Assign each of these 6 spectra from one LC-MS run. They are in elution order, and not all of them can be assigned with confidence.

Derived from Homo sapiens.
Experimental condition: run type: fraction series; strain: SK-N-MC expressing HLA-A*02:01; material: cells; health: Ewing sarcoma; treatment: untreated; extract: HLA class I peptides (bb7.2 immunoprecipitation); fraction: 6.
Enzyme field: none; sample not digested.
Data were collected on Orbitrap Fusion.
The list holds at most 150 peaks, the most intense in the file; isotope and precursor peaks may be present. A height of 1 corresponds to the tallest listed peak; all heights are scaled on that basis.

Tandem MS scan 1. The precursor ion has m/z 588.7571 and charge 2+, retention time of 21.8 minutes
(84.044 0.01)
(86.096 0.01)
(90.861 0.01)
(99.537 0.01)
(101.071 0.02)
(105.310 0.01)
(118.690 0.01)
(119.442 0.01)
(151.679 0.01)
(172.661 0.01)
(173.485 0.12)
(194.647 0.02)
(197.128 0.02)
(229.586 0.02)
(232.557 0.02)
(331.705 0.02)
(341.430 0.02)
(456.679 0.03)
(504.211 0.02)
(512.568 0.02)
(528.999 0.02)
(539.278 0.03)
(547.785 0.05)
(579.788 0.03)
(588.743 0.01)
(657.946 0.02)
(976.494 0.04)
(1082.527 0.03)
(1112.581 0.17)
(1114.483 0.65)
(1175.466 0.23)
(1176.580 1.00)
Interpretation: none found
Observed mass: 1175.500 Da

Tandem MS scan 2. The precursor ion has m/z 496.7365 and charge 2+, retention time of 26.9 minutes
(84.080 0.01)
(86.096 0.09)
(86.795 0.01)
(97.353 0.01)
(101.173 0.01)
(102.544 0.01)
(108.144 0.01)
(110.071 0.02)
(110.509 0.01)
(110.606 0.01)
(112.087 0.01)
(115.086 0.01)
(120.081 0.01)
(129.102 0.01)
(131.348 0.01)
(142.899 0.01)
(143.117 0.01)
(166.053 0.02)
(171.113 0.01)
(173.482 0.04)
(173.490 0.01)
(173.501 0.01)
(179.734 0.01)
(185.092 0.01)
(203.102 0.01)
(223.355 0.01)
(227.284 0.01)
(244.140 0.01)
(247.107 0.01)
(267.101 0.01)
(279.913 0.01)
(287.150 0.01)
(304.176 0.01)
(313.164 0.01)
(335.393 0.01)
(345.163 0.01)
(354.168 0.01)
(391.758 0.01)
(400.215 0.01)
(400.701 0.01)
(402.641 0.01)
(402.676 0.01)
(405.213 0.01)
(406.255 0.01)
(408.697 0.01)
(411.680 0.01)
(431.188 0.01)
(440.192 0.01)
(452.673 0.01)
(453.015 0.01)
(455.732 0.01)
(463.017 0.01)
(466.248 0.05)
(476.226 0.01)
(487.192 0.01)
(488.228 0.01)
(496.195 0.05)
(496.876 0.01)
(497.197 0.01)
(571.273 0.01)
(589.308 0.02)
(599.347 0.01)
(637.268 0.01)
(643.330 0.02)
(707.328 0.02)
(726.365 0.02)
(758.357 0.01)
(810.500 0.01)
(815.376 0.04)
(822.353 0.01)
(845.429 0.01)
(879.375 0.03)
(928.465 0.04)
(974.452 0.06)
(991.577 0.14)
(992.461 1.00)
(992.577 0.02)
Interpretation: LGDFRHTM[Oxidation] 0.90
Calculated monoisotopic mass: 991.4546 Da
Observed mass: 991.458 Da
Peak identities: 86.096 (imm L/I); 110.071 (imm H); 112.087 (imm R-NH3); 120.081 (imm F); 143.117 (a2); 166.053 (y1); 171.113 (b2); 203.102 (y2-CH4SO); 267.101 (y2); 345.163 (y5-H2O²⁺); 354.168 (y5²⁺); 402.676 (y6-H2O²⁺); 411.680 (y6²⁺); 431.188 (y7-H2O²⁺); 440.192 (y7²⁺); 589.308 (b5); 643.330 (y5-CH4SO); 707.328 (y5); 726.365 (b6); 758.357 (y6-CH4SO); 815.376 (y7-CH4SO); 822.353 (y6); 879.375 (y7); 992.461 (parent)

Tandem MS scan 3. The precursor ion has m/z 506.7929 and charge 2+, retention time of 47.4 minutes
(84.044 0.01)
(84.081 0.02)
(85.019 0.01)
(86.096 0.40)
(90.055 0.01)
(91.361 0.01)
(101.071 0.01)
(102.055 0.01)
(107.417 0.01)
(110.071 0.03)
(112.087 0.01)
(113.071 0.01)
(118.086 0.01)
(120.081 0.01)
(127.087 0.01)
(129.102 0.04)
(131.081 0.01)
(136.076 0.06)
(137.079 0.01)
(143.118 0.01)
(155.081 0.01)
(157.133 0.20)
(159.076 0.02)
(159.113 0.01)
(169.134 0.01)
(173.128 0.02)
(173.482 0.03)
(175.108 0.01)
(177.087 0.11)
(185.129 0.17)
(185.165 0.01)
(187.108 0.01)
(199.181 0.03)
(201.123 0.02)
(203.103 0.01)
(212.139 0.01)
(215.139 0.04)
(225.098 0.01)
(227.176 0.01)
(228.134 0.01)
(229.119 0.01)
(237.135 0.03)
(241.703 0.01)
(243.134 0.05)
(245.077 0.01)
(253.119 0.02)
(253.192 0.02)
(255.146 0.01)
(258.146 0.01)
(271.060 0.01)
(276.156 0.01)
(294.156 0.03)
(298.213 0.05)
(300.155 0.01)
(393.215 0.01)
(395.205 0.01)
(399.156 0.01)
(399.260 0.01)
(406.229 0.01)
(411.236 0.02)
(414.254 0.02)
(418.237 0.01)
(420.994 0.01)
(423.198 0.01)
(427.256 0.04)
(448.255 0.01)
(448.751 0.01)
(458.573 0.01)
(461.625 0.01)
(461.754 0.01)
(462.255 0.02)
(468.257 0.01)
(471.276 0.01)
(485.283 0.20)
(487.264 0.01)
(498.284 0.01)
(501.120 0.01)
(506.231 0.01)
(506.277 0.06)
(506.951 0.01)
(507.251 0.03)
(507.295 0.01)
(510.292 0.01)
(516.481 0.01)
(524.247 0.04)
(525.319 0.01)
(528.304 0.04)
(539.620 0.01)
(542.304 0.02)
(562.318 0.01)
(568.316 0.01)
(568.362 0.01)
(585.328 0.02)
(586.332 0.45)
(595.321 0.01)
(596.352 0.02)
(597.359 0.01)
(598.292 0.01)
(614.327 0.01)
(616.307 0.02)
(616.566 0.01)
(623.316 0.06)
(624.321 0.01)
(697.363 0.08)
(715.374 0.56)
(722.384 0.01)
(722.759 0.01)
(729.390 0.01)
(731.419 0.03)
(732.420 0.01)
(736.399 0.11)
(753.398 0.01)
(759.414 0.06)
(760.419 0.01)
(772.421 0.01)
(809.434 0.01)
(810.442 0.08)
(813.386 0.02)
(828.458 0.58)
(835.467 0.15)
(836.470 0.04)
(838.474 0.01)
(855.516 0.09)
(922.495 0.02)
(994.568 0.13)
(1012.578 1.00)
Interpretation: LALETPNRV 0.95
Calculated monoisotopic mass: 1011.5713 Da
Protein: Terminal uridylyltransferase 4 (TUT4, Q5TAX3)
Species: Homo sapiens
Observed mass: 1011.571 Da
Peak identities: 84.044 (imm E-H2O); 86.096 (imm L/I); 102.055 (imm E); 112.087 (imm R-NH3); 118.086 (y1); 157.133 (a2); 185.129 (b2); 215.139 (int. LE-CO); 243.134 (int. LE); 298.213 (b3); 399.260 (a4); 427.256 (b4); 448.255 (b8²⁺); 468.257 (y4-NH3); 485.283 (y4); 498.284 (parent-NH3²⁺); 510.292 (b5-H2O); 528.304 (b5); 568.316 (y5-H2O); 586.332 (y5); 697.363 (y6-H2O); 715.374 (y6); 810.442 (y7-H2O); 828.458 (y7); 1012.578 (parent)
Probable second peptide in the scan: GLSHEVIVSA [z=2] - 90.055 (y1); 177.087 (y2); 258.146 (b3); 276.156 (y3); 395.205 (b4); 524.247 (b5); 623.316 (b6); 736.399 (b7); 835.467 (b8); 922.495 (b9)

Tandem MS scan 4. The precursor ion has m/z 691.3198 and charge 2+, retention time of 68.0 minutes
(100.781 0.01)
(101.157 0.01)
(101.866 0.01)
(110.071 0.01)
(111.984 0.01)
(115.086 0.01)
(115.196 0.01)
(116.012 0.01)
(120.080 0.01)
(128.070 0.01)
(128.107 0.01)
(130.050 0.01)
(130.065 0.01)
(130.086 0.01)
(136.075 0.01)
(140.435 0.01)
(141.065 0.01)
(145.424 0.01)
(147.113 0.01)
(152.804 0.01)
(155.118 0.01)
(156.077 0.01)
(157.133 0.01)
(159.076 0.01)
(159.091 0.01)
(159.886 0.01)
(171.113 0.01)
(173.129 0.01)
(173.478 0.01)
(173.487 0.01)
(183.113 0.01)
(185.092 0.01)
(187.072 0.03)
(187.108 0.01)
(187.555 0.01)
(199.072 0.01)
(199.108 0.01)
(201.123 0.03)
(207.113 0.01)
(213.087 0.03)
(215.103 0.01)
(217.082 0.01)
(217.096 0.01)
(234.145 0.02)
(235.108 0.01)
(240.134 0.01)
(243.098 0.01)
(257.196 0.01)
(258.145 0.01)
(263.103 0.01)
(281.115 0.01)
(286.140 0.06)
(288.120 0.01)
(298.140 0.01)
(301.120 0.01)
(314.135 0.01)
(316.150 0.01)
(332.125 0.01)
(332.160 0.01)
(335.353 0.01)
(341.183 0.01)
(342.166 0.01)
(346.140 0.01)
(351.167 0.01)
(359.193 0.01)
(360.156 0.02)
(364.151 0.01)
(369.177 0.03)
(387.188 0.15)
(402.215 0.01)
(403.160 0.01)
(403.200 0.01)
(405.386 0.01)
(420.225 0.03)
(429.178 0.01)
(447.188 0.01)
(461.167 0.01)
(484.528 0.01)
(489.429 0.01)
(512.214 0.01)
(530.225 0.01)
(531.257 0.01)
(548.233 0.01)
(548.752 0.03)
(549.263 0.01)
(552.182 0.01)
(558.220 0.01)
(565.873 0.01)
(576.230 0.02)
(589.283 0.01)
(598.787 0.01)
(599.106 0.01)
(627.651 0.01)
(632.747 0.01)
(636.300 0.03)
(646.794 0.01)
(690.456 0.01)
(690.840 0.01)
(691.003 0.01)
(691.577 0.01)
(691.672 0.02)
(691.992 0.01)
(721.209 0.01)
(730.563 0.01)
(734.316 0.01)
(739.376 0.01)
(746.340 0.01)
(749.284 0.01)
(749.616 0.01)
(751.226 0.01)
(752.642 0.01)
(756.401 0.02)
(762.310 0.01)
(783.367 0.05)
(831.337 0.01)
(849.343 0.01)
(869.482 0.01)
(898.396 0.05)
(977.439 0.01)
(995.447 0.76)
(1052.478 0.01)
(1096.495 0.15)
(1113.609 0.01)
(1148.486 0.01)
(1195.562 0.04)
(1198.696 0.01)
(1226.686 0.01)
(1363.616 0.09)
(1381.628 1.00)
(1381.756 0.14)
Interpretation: unknown
Observed mass: 1380.625 Da

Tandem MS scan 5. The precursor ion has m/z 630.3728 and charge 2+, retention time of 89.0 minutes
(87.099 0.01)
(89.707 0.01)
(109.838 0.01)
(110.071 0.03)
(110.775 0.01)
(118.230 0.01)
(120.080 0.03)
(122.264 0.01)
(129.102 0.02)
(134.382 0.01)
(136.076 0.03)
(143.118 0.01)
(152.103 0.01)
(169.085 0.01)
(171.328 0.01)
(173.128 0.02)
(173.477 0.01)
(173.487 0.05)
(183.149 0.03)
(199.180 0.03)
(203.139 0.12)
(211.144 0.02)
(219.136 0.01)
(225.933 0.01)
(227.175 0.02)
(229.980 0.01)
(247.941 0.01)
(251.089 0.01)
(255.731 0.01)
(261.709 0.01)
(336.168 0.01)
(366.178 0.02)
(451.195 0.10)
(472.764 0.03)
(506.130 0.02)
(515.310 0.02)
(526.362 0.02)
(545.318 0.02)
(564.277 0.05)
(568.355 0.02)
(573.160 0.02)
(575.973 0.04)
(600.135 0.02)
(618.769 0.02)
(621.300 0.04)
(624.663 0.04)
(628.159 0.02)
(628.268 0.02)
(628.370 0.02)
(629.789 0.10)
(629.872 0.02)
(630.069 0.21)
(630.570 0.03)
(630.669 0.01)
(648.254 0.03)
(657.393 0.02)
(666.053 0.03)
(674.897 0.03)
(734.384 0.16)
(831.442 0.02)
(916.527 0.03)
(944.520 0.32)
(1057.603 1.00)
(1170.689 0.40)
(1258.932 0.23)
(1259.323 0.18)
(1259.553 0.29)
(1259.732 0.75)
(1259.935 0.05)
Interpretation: GLPTHDLPLILA 0.95
Calculated monoisotopic mass: 1258.7285 Da
Protein: Neutral amino acid transporter A (SLC1A4, P43007)
Species: Homo sapiens
Observed mass: 1258.731 Da
Peak identities: 110.071 (imm H); 143.118 (a2); 183.149 (int. LP-CO); 199.180 (int. LI-CO); 203.139 (y2); 211.144 (int. LP); 227.175 (int. LI); 336.168 (int. PTH); 366.178 (int. HDL); 451.195 (int. PTHD); 472.764 (b9²⁺); 526.362 (y5); 545.318 (y10²⁺); 564.277 (int. PTHDL); 621.300 (b6); 734.384 (b7); 831.442 (b8); 916.527 (a9); 944.520 (b9); 1057.603 (b10); 1170.689 (b11); 1259.732 (parent)

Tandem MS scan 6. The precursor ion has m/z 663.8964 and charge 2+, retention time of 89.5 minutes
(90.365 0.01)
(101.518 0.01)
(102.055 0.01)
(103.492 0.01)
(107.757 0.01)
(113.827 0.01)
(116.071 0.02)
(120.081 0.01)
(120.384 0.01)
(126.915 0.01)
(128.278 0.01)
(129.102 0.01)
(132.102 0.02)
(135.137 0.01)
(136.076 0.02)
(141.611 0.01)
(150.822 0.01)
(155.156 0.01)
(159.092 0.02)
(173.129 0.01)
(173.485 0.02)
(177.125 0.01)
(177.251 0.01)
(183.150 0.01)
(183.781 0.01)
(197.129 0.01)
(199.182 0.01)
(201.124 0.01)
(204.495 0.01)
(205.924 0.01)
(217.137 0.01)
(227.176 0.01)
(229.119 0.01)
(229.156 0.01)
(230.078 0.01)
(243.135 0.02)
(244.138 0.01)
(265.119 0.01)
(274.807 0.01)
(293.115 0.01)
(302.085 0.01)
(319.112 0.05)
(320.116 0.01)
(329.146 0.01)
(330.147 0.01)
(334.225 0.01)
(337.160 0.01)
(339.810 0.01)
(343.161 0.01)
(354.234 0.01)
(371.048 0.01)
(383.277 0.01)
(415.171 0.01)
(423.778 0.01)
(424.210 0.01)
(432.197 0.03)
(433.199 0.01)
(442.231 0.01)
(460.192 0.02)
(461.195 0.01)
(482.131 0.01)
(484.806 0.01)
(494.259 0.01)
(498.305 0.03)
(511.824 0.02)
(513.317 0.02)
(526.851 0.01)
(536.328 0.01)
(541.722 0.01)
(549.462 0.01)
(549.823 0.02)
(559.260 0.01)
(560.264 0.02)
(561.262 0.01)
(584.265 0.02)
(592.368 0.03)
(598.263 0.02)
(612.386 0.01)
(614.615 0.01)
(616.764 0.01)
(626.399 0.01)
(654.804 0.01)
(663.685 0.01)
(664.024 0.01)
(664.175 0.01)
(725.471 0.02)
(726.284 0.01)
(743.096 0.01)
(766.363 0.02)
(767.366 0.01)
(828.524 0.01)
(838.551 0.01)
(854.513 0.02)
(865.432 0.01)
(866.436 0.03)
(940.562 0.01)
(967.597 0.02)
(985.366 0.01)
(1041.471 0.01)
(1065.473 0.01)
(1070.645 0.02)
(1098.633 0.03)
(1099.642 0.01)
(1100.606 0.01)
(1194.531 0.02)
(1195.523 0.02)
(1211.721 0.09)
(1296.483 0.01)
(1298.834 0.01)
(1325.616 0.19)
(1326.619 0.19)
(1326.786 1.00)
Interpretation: RLLDKVELMLP 0.90
Calculated monoisotopic mass: 1325.7741 Da
Protein: Mitochondrial pyruvate carrier 2 (MPC2, O95563)
Species: Homo sapiens
Observed mass: 1325.778 Da
Peak identities: 102.055 (imm E); 116.071 (y1); 229.156 (y2); 354.234 (b6-H2O²⁺); 383.277 (b3); 498.305 (b4); 549.823 (b9²⁺); 626.399 (b5); 725.471 (b6); 854.513 (b7); 967.597 (b8); 1070.645 (a9); 1098.633 (b9); 1099.642 (b9 13C); 1211.721 (b10); 1326.786 (parent)